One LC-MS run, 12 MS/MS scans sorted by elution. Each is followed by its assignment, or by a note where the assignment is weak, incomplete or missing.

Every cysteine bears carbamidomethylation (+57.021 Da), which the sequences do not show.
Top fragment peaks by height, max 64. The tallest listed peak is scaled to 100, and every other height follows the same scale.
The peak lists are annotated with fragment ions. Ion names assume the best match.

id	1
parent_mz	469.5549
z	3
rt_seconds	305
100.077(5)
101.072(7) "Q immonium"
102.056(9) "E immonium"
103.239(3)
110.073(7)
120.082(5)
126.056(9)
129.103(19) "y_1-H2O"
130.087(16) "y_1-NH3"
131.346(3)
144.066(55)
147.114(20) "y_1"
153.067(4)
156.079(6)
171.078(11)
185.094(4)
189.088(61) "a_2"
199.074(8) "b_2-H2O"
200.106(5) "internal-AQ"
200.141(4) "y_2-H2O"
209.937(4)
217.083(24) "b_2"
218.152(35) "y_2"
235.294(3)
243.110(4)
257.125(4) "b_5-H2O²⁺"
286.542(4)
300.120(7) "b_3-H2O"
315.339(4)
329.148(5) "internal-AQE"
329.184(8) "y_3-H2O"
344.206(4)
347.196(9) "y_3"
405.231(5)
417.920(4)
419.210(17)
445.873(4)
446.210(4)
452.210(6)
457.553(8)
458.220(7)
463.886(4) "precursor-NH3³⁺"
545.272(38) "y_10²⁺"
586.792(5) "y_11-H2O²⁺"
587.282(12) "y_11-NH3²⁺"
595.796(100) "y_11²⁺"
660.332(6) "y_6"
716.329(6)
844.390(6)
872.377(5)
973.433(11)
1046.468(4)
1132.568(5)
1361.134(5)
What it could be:
1. DTTGRSENAQEAK: 98%
Calculated mass: 1405.6433 Da | Precursor error: -0.3 ppm

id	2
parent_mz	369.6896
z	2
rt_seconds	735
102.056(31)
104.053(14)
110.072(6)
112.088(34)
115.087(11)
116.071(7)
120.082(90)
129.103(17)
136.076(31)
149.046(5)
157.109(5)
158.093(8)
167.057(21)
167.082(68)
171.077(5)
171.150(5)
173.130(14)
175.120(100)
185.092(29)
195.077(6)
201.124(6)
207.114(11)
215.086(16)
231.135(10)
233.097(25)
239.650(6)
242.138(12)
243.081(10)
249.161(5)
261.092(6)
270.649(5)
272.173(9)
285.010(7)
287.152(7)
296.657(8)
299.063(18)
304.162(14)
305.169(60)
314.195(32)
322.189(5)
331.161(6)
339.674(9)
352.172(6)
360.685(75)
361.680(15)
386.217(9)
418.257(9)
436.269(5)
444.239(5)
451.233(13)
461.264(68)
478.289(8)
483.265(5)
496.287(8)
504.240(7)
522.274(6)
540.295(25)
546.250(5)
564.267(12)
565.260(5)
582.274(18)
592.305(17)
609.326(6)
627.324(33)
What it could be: no confident match

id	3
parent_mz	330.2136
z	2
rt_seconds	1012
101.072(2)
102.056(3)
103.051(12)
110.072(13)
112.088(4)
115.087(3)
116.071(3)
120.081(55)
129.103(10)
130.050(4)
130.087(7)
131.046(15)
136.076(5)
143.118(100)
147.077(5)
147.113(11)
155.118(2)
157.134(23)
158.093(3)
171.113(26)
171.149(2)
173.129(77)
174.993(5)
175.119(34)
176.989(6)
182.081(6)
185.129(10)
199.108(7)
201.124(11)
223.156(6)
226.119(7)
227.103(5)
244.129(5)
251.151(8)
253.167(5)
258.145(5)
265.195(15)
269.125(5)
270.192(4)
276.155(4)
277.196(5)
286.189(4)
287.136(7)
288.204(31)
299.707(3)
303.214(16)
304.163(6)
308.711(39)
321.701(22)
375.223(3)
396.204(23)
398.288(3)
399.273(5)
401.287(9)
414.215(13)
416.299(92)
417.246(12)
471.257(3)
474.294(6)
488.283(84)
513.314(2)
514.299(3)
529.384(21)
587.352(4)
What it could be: no confident match

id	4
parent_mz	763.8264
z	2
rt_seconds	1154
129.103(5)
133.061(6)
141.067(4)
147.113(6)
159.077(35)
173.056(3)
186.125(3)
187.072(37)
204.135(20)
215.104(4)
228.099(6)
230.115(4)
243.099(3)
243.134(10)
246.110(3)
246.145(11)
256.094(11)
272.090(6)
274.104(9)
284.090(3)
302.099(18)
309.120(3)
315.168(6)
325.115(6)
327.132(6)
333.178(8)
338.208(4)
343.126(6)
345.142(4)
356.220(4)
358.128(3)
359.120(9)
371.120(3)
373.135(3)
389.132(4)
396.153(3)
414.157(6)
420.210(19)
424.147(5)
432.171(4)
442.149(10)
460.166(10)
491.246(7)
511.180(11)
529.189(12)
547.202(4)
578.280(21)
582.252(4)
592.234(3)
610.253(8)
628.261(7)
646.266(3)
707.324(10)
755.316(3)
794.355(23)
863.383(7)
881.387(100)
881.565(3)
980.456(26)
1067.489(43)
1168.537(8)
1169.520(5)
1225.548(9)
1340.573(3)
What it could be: none found

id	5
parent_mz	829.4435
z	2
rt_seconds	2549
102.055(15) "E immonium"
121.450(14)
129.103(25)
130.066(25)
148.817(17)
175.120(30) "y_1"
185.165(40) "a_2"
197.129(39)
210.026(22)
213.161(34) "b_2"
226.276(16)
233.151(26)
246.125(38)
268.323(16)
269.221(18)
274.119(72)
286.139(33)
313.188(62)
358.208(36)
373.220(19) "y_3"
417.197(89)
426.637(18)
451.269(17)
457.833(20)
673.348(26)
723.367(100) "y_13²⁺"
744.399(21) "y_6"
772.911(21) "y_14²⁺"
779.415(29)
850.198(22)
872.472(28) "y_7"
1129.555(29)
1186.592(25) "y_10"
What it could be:
1. IVTSANEAKEIETPR: 85%
Calculated mass: 1656.8683 Da | Precursor error: +2.5 ppm | Taxon: Marchantia polymorpha

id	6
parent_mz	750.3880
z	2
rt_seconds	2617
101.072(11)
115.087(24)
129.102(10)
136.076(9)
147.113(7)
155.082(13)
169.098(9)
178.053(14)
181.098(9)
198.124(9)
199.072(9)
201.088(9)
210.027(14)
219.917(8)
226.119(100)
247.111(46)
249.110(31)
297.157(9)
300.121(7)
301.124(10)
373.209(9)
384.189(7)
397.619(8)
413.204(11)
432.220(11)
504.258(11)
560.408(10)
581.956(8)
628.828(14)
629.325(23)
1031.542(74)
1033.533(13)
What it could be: unknown

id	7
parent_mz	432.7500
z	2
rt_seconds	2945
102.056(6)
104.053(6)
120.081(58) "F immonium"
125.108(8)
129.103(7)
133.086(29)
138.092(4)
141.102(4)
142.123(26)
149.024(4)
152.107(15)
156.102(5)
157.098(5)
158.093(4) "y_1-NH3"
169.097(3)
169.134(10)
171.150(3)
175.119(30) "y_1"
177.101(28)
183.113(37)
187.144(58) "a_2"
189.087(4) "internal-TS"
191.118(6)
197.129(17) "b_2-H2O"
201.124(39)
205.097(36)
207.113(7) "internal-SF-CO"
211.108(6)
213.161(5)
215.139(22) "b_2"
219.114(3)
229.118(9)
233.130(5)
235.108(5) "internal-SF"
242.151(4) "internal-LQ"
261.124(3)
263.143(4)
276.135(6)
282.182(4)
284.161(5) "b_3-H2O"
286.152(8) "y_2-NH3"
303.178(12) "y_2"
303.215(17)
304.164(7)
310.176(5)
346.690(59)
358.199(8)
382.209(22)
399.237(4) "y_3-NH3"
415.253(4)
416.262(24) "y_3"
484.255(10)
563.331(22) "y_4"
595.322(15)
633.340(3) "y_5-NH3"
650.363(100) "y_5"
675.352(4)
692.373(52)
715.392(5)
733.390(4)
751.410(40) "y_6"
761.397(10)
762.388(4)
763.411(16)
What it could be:
1. LTSFLQR: 98%
Calculated mass: 863.4865 Da | Precursor error: -1.2 ppm

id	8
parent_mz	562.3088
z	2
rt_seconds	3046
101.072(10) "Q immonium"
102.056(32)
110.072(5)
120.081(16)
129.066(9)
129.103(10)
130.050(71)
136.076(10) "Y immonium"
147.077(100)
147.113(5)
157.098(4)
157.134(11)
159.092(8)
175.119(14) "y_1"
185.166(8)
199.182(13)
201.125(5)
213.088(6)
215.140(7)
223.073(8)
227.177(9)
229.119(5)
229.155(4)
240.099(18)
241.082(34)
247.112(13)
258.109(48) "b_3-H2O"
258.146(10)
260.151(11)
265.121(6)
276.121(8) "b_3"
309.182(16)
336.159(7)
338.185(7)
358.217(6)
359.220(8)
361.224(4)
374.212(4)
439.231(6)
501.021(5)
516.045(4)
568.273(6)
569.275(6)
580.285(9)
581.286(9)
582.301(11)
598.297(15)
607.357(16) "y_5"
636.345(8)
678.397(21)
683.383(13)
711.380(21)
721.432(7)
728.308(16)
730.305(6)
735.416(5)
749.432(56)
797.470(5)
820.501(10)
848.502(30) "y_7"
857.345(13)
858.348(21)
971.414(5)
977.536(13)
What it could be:
1. TSSQLLGYVR: 30%
Further peaks fit a co-eluting peptide: RGEGPTLIECETYR (3+, m/z 560.94): y_3 439.231, y_4 568.273, b_6 598.297, b_7 711.380, y_5 728.308, y_6 857.345

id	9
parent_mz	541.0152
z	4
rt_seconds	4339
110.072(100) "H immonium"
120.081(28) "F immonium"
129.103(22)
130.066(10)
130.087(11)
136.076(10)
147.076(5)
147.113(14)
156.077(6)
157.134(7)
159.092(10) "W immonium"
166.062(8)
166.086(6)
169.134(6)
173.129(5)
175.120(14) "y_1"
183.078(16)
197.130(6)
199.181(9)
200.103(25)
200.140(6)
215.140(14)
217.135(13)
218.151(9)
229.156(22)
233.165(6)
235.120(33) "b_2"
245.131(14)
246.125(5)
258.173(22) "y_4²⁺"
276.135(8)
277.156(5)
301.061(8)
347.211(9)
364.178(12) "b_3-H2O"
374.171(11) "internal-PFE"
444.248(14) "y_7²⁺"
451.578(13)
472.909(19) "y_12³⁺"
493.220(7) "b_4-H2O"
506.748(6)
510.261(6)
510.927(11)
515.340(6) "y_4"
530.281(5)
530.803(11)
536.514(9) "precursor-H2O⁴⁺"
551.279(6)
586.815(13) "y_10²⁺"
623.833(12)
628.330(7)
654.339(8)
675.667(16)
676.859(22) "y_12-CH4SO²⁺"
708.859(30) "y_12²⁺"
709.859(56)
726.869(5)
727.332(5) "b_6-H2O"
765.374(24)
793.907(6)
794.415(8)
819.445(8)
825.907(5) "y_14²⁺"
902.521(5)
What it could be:
1. HPFEPHPM[+15.9949]IGDAWDALRR: 90%
Calculated mass: 2160.0323 Da | Precursor error: -0.3 ppm | Taxon: Marchantia polymorpha

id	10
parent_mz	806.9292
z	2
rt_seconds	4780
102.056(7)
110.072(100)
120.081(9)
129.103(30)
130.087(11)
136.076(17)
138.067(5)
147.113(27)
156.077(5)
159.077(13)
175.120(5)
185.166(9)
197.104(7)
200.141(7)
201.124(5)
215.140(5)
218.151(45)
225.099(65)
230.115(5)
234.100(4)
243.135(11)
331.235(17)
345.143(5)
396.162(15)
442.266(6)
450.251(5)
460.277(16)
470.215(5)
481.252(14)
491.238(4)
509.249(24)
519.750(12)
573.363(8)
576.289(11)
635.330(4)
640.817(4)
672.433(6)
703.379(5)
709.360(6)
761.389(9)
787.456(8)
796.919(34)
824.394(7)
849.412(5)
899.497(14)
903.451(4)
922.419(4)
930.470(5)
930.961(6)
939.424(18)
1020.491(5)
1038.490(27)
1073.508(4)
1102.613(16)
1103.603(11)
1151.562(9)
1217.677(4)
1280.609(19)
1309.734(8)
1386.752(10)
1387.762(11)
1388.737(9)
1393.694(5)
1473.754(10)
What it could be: unidentified

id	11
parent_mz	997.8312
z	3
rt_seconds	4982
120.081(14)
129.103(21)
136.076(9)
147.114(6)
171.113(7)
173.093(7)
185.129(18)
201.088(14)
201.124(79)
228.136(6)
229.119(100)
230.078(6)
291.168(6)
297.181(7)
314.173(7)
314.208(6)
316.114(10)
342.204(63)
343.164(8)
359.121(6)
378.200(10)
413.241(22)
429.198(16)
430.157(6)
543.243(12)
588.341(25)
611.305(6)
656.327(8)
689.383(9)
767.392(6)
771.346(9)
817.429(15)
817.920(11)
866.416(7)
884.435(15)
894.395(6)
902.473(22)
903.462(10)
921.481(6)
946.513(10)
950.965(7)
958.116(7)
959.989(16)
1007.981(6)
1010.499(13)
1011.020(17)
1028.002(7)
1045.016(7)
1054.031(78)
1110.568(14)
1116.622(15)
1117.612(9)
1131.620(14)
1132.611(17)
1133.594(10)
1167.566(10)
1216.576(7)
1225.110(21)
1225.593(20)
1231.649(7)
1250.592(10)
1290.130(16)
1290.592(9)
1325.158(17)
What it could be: not identified

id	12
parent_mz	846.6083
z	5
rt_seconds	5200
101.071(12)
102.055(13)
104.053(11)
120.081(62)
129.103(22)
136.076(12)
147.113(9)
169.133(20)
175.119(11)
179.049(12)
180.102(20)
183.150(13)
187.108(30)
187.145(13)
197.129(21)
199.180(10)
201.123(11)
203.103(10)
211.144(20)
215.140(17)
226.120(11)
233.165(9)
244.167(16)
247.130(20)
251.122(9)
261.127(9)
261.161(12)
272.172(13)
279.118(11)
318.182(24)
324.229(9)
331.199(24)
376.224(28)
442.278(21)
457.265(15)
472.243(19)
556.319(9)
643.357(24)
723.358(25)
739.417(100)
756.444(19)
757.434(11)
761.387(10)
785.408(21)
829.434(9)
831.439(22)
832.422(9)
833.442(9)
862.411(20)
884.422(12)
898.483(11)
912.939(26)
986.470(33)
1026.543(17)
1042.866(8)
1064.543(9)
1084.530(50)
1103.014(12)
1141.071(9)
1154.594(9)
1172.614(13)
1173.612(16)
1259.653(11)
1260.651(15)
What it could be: unidentified

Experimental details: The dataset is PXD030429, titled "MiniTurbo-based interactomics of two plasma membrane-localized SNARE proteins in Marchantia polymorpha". Taxonomy: Marchantia polymorpha. Proteins were subjected to digestion with trypsin. Note that the data were acquired on Q Exactive with HCD fragmentation.